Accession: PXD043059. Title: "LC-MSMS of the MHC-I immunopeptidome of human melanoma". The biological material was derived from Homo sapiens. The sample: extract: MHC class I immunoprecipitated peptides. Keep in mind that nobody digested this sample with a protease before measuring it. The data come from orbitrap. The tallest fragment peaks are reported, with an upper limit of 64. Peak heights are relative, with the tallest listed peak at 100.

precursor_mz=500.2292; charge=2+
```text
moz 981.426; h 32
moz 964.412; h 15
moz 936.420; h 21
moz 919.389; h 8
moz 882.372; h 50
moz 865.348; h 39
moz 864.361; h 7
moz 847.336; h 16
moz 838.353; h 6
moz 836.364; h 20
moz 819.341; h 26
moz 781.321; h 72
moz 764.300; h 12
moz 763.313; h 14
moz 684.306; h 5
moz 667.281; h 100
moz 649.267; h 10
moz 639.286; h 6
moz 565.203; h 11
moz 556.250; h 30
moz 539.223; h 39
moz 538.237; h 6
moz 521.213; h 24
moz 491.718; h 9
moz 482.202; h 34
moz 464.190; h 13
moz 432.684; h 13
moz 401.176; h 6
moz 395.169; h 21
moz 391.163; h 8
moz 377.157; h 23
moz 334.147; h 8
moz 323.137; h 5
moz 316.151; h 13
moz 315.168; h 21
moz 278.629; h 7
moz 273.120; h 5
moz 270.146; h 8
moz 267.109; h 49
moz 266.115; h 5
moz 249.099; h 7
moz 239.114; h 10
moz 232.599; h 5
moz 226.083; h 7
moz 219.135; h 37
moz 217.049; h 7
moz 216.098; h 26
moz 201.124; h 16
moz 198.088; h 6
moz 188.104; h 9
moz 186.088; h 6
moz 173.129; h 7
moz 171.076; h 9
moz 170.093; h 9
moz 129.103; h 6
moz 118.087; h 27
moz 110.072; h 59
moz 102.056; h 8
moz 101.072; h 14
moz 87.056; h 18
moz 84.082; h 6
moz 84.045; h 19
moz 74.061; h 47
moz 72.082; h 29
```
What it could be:
  HEQSGQNTV | 0.99
Modified residues: none
Chemical formula: C39H62N14O17
Error: +2.1 ppm
Explained intensity: 77%
Protein's organism: Homo sapiens
Measured neutral mass: 998.444 Da
Stretches of unproven order: H1-E2
Peaks accounted for:
```text
moz 981.426; h 32; ion ?
moz 964.412; h 15; ion ?
moz 936.420; h 21; ion ?
moz 919.389; h 8; ion ?
moz 882.372; h 50; ion b8
moz 865.348; h 39; ion b8-NH3
moz 864.361; h 7; ion b8-H2O
moz 847.336; h 16; ion ?
moz 838.353; h 6; ion ?
moz 836.364; h 20; ion ?
moz 819.341; h 26; ion ?
moz 781.321; h 72; ion b7
moz 764.300; h 12; ion b7-NH3
moz 763.313; h 14; ion b7-H2O
moz 684.306; h 5; ion ?
moz 667.281; h 100; ion b6
moz 649.267; h 10; ion b6-H2O
moz 639.286; h 6; ion a6
moz 565.203; h 11; ion ?
moz 556.250; h 30; ion ?
moz 539.223; h 39; ion b5
moz 538.237; h 6; ion ?
moz 521.213; h 24; ion b5-H2O
moz 491.718; h 9; ion precursor-NH3^2
moz 482.202; h 34; ion b4
moz 464.190; h 13; ion b4-H2O
moz 432.684; h 13; ion b8-H2O^2
moz 401.176; h 6; ion ?
moz 395.169; h 21; ion b3
moz 391.163; h 8; ion b7^2
moz 377.157; h 23; ion b3-H2O
moz 334.147; h 8; ion b6^2
moz 323.137; h 5; ion ?
moz 316.151; h 13; ion y3-NH3
moz 315.168; h 21; ion y3-H2O
moz 278.629; h 7; ion ?
moz 273.120; h 5; ion int QSG
moz 270.146; h 8; ion ?
moz 267.109; h 49; ion b2
moz 266.115; h 5; ion ?
moz 249.099; h 7; ion b2-H2O
moz 239.114; h 10; ion a2
moz 232.599; h 5; ion b4-H2O^2
moz 226.083; h 7; ion ?
moz 219.135; h 37; ion y2
moz 217.049; h 7; ion ?
moz 216.098; h 26; ion int QS
moz 201.124; h 16; ion y2-H2O
moz 198.088; h 6; ion int QS-H2O
moz 188.104; h 9; ion int QS-CO
moz 186.088; h 6; ion int GQ
moz 173.129; h 7; ion ?
moz 171.076; h 9; ion ?
moz 170.093; h 9; ion ?
moz 129.103; h 6; ion ?
moz 118.087; h 27; ion y1
moz 110.072; h 59; ion immonium H
moz 102.056; h 8; ion immonium E
moz 101.072; h 14; ion immonium Q
moz 87.056; h 18; ion immonium N
moz 84.082; h 6; ion ?
moz 84.045; h 19; ion immonium E-H2O
moz 74.061; h 47; ion immonium T
moz 72.082; h 29; ion immonium V
```